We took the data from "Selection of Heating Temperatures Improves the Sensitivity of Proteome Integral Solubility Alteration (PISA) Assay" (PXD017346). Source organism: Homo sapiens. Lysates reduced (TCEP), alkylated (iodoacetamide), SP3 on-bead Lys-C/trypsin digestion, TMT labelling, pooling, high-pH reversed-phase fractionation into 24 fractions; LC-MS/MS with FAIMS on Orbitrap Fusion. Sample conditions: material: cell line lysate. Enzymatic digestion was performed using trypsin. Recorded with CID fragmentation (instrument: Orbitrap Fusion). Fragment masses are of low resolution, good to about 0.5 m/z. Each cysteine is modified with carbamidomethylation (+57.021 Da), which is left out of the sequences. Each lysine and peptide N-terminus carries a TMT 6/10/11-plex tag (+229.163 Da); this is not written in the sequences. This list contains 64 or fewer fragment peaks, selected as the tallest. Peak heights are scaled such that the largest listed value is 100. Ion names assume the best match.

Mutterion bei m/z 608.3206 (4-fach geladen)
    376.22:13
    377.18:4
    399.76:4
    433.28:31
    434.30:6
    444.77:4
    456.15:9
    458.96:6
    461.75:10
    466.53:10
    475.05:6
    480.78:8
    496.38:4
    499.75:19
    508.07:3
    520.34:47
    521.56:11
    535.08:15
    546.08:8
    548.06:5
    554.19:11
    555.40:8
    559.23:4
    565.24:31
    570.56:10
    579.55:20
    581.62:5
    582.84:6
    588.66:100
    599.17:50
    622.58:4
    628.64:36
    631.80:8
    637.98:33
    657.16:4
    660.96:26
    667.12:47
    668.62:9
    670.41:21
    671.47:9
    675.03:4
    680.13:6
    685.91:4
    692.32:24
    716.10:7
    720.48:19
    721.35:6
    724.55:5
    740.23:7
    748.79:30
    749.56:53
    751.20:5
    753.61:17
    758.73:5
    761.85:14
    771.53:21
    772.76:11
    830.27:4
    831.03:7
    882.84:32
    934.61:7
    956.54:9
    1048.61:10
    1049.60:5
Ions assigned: nothing assigned
ID: unknown
Measured neutral mass: 2429.253 Da